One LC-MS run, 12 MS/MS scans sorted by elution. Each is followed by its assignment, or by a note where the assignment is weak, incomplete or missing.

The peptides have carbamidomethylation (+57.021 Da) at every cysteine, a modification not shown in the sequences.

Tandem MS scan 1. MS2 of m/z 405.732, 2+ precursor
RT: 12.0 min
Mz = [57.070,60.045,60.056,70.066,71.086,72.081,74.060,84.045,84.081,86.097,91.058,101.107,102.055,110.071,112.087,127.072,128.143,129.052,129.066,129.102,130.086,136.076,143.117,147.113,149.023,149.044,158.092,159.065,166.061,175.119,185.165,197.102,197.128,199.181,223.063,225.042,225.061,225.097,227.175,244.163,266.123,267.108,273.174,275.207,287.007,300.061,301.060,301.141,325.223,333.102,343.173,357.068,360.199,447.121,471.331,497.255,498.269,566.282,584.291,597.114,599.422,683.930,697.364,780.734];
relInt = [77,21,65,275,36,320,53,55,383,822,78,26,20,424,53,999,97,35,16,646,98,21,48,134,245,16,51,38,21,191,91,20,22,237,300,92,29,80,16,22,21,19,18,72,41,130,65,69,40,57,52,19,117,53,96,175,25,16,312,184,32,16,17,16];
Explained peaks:
175.119: y1 +R
360.199: y3 +GQ
497.255: y4 +H
584.291: y5 +S
227.175: b2 +LI
158.092: y1-NH3
343.173: y3-NH3
566.282: y5-H2O
199.181: a2
60.045: imm. S
84.045: imm. Q-NH3
86.097: imm. L/I
110.071: imm. H
112.087: imm. R-NH3
Ranked matches:
#1 LISHGQR | near certain, 98%
Formula: C34H59N13O10 | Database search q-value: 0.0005 | Measured neutral mass: 809.449 Da | Stretches of unproven order: G5-Q6

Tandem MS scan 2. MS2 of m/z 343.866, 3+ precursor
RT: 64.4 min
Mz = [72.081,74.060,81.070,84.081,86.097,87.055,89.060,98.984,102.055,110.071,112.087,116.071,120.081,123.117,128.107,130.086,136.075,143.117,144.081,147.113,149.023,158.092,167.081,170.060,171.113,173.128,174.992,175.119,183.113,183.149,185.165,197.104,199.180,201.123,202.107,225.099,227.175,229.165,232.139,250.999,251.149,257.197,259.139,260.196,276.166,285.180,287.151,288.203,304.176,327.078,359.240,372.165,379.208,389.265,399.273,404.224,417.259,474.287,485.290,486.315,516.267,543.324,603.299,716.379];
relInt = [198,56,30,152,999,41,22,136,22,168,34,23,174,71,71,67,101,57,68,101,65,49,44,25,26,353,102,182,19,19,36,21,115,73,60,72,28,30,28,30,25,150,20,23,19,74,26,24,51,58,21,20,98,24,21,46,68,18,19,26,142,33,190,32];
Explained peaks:
175.119: y1 +R
232.139: y2 +G
379.208: y3 +F
516.267: y4 +H
603.299: y5 +S
716.379: y6 +L
201.123: b2 +SI
158.092: y1-NH3
183.113: b2-H2O
173.128: a2
197.104: int SH-CO
199.180: int IL-CO
225.099: int SH
227.175: int IL
372.165: int SHF
86.097: imm. L/I
110.071: imm. H
112.087: imm. R-NH3
120.081: imm. F
Ranked matches:
#1 SILLSHFGR | near certain, 99%
Formula: C47H76N14O12 | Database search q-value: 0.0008 | Measured neutral mass: 1028.576 Da | Stretches of unproven order: S1-I2

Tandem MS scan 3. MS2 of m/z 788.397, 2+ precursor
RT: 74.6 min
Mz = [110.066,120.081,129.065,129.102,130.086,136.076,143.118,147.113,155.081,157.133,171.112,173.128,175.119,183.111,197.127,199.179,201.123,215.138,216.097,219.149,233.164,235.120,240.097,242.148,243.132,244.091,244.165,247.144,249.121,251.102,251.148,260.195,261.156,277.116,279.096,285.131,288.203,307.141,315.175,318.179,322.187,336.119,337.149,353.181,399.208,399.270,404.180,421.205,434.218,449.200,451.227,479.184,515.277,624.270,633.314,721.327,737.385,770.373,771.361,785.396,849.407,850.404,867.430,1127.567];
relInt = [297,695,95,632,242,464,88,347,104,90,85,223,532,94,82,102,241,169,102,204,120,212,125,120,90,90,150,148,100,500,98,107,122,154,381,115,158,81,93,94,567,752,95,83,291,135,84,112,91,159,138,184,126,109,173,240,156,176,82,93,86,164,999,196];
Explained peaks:
147.113: y1 +K
633.314: y5
770.373: y6 +H
867.430: y7 +P
434.218: y7(2+)
1127.567: y9 +FL
279.096: b2 +DY
336.119: b3 +G
449.200: b4 +L
129.102: y1-H2O
130.086: y1-NH3
849.407: y7-H2O
850.404: y7-NH3
251.102: a2
421.205: a4
143.118: int GL-CO
171.112: int GL
233.164: int LF-CO
235.120: int PH
261.156: int LF
318.179: int GLF
479.184: int PHED
721.327: int PHEDNK
120.081: imm. F
136.076: imm. Y
Ranked matches:
#1 DYGLFLPHEDNKK | near certain, 99%
Formula: C72H106N18O22 | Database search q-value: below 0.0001 | Measured neutral mass: 1574.779 Da | Stretches of unproven order: D1-Y2, F5-L6, E9-K12

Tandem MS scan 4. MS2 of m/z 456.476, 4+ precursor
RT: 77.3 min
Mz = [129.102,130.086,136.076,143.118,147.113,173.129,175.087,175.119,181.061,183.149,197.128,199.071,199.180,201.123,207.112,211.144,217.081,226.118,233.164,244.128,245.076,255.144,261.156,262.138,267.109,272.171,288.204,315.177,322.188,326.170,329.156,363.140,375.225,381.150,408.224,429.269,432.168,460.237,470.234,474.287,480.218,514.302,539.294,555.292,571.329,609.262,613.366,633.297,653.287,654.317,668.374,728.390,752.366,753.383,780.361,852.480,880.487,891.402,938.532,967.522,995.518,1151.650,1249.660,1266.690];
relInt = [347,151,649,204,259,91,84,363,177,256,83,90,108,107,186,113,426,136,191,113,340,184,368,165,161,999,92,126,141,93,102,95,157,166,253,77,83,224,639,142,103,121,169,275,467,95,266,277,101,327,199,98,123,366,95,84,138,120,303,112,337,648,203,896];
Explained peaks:
147.113: y1 +K
262.138: y2 +D
460.237: y4 +PT
891.402: y7 +MYH
267.109: b2 +EH
381.150: b3 +N
480.218: b4 +V
609.262: b5 +E
129.102: y1-H2O
130.086: y1-NH3
244.128: y2-H2O
363.140: b3-H2O
136.076: imm. Y
Ranked matches:
#1 EHNVELPIMYHPTDK | near certain, 99%
Formula: C81H123N21O25S | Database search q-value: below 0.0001 | Measured neutral mass: 1821.875 Da | Stretches of unproven order: E1-H2, L6-I8, M9-H11, P12-T13

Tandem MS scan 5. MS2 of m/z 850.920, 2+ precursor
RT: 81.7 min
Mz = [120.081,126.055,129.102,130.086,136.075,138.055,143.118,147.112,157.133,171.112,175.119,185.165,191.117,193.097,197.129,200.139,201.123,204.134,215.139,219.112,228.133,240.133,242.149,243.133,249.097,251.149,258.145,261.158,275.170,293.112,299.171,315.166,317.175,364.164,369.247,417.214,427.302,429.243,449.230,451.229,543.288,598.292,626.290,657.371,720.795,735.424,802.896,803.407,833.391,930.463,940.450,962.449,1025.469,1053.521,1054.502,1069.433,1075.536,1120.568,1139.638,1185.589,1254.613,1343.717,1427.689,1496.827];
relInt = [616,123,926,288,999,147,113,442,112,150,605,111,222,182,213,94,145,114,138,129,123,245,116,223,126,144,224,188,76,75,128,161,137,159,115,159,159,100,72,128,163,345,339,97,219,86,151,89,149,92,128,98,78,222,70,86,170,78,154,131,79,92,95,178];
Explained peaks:
147.112: y1 +K
1075.536: y9
626.290: b5
940.450: b8 +ISN
1053.521: b9 +I
1254.613: b11 +SN
129.102: y1-H2O
130.086: y1-NH3
598.292: y10-NH3(2+)
197.129: a2
315.166: int ISN
136.075: imm. Y
Ranked matches:
#1 (-17.03)-QLTYHISNISNHYK | likely, 65%
#2 M(+15.99)KFNTCFVLGGPGAGK selected as M+1 | long shot, 5%
The evidence is split between these peptides.
Measured neutral mass: 1699.825 Da

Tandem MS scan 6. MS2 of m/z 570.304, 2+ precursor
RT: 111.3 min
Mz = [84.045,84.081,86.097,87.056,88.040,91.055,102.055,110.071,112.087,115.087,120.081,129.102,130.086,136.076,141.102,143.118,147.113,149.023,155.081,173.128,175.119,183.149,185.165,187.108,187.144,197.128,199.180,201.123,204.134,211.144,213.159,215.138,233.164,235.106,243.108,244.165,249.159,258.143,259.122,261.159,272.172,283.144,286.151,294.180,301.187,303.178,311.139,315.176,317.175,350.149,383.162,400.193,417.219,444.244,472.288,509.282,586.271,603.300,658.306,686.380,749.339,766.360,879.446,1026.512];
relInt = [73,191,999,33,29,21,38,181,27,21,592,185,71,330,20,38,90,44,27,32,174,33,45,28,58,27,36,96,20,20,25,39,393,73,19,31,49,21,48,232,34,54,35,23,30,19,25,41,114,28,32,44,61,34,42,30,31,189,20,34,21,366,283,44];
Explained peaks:
175.119: y1 +R
303.178: y2 +Q
417.219: y3 +N
603.300: y4 +W
766.360: y5 +Y
879.446: y6 +I
1026.512: y7 +F
261.159: b2 +LF
286.151: y2-NH3
400.193: y3-NH3
586.271: y4-NH3
749.339: y5-NH3
233.164: a2
243.108: int NQ
350.149: int YW
84.045: imm. Q-NH3
86.097: imm. L/I
87.056: imm. N
112.087: imm. R-NH3
120.081: imm. F
136.076: imm. Y
Ranked matches:
#1 LFIYWNQR | near certain, 99%
Formula: C56H78N14O12 | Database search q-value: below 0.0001 | Measured neutral mass: 1138.593 Da | Stretches of unproven order: none

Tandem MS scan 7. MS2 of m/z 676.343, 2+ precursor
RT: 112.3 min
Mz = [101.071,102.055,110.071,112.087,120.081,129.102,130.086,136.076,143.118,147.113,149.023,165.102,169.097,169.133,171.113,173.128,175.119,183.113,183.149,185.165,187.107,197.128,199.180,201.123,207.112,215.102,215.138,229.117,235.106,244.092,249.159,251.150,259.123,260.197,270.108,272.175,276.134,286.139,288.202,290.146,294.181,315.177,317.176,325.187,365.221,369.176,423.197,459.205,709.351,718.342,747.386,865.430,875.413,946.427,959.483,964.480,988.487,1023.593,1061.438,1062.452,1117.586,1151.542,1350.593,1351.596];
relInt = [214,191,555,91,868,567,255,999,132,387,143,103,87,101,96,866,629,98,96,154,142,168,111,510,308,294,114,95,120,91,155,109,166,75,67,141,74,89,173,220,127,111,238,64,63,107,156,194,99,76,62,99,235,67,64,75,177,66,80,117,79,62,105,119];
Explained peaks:
147.113: y1 +K
294.181: y2 +F
365.221: y3 +A
865.430: y7
215.102: b2 +VD
286.139: b3 +A
129.102: y1-H2O
130.086: y1-NH3
369.176: b4-H2O
187.107: a2
459.205: int TVEE
102.055: imm. E
120.081: imm. F
Ranked matches:
#1 VDATVEEELAFK selected as M+1 | very likely, 90%
Formula: C60H95N13O22 | Measured neutral mass: 1350.671 Da (M+1 peak) | Stretches of unproven order: V1-D2, T4-V5, E6-L9

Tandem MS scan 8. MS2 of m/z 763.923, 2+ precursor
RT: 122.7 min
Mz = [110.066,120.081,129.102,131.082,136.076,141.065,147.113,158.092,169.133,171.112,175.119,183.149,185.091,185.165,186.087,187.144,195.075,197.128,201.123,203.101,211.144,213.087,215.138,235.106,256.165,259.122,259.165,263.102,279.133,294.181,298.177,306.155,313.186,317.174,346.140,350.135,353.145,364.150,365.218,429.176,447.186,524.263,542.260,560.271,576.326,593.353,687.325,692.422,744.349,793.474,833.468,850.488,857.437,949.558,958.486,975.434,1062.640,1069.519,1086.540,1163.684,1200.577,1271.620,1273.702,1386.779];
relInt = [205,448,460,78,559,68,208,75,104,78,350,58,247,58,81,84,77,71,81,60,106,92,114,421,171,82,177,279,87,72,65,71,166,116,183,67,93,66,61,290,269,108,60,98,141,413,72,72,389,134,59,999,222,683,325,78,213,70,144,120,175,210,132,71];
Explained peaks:
175.119: y1 +R
593.353: y5
692.422: y6 +V
793.474: y7 +T
850.488: y8 +G
949.558: y9 +V
1062.640: y10 +L
1163.684: y11 +T
263.102: b2 +DF
364.150: b3 +T
158.092: y1-NH3
576.326: y5-NH3
833.468: y8-NH3
346.140: b3-H2O
447.186: b4-H2O
560.271: b5-H2O
235.106: a2
169.133: int VP-CO
185.091: int TT-H2O
187.144: int TL-CO
197.128: int VP
201.123: int TV
203.101: int TT
215.138: int TL
298.177: int TVP
306.155: int PHA
120.081: imm. F
Ranked matches:
#1 DFTTLVGTVPHAIR | near certain, 99%
Formula: C69H111N19O20 | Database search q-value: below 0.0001 | Measured neutral mass: 1525.831 Da | Stretches of unproven order: D1-F2, P10-I13

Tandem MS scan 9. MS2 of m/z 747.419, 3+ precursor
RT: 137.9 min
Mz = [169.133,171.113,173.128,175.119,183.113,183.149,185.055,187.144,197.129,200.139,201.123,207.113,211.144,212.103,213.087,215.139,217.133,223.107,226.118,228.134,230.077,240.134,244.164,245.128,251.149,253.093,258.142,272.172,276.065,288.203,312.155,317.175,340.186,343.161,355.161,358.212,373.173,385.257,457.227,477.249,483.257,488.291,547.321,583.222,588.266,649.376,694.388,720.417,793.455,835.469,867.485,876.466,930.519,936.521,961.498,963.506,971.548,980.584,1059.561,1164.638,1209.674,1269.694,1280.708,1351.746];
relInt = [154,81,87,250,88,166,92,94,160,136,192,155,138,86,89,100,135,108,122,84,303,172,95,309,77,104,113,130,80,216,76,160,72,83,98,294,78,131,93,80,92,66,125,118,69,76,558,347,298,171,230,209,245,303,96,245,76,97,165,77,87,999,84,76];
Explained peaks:
175.119: y1 +R
547.321: y5
694.388: y6 +F
793.455: y7 +V
930.519: y8 +H
1059.561: y9 +E
1269.694: y11 +PI
258.142: b2 +EK
373.173: b3 +D
971.548: b8
240.134: b2-H2O
355.161: b3-H2O
483.257: b4-H2O
340.186: int PIE
358.212: int PFL
Ranked matches:
#1 EKDKPFLLPIEHVFTITGR | near certain, 99%
Formula: C105H166N26O28 | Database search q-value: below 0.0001 | Measured neutral mass: 2239.235 Da | Stretches of unproven order: E1-K2, K4-L8, P9-I10, T15-G18

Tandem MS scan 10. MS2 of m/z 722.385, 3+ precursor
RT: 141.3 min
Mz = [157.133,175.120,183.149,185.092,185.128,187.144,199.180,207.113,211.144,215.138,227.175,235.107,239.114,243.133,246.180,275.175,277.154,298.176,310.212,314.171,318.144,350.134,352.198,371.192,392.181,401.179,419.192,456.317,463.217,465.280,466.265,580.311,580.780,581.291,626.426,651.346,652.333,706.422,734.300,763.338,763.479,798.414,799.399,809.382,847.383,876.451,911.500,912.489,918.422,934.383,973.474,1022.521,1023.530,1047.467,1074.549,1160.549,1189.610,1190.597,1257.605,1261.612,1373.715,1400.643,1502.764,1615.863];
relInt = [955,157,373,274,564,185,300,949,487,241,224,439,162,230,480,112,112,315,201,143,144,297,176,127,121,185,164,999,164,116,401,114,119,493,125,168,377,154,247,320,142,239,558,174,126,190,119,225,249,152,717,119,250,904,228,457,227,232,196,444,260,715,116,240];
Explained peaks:
246.180: y2 +VK
456.317: y4 +PL
626.426: y6 +GI
763.479: y7 +H
1189.610: y10 +CHE
1373.715: y12 +AL
1502.764: y13 +E
1615.863: y14 +I
235.107: b2 +AY
318.144: b3-H2O
419.192: b4-H2O
207.113: a2
310.212: int PLV
314.171: int IEA
Ranked matches:
#1 AYTTLIEALCHEHGIPLVK | near certain, 99%
Formula: C98H157N25O28S | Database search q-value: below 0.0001 | Measured neutral mass: 2164.133 Da | Stretches of unproven order: A1-Y2, T3-L5, A8-L9, C10-E12, G14-I15, P16-L17, V18-K19

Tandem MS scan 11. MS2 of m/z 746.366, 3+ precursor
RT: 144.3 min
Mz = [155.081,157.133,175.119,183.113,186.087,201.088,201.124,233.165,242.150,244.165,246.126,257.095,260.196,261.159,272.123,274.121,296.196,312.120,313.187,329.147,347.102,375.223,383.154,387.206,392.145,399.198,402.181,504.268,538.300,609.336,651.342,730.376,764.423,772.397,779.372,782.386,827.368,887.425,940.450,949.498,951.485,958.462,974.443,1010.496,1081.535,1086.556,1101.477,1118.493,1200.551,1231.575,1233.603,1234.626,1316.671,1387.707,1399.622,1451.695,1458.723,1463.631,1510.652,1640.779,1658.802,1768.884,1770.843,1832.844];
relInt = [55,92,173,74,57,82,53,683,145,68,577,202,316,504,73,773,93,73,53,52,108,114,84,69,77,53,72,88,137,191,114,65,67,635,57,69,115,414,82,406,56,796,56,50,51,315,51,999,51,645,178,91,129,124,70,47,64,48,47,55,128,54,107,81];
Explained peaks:
260.196: y2 +LK
375.223: y3 +D
504.268: y4 +E
764.423: y6 +LF
949.498: y8 +GQ
1086.556: y9 +H
1451.695: y12 +AM(+15.99)F
274.121: b2 +IC
387.206: b3 +I
1387.707: y12-CH4SO
940.450: b9-CH4SO
246.126: a2
272.123: int AEA
313.187: int IQA
329.147: int QAE
392.145: int FED
402.181: int CIQ
Ranked matches:
#1 ICIQAEAAM(+15.99)FHGQLFEDLK | near certain, 99%
Formula: C99H153N25O30S2 | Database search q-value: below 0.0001 | Measured neutral mass: 2236.076 Da | Stretches of unproven order: I1-C2, Q4-A7, A8-F10, G12-Q13, L14-F15, L18-K19

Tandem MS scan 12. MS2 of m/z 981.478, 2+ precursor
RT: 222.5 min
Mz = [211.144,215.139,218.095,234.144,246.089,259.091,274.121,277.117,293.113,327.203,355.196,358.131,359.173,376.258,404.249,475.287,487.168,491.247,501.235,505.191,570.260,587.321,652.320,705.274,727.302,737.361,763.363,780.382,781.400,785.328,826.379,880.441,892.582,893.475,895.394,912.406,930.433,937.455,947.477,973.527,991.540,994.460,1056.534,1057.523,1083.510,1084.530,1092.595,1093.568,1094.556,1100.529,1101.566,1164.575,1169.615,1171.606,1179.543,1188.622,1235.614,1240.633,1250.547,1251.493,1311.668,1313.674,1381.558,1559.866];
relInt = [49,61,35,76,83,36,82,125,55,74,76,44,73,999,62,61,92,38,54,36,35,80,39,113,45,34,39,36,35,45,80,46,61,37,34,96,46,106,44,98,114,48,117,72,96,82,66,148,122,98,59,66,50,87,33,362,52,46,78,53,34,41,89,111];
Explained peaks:
652.320: y6
780.382: y7 +Q
893.475: y8 +I
1056.534: y9 +Y
1169.615: y10 +I
1240.633: y11 +A
1311.668: y12 +A
763.363: y7-NH3
505.191: b4-NH3
705.274: b6-NH3
1164.575: b10-H2O
Ranked matches:
#1 QTYEEAAIYIQASFEAK | very likely, 90%
Formula: C89H132N20O30 | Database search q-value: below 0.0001 | Measured neutral mass: 1960.941 Da | Stretches of unproven order: Q1-E5, A12-K17

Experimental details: Material from Schistosoma mansoni was analysed. Sample conditions: material: male head; time: adult, 45 days after mouse infection; sex: male. Cleavage enzyme: trypsin.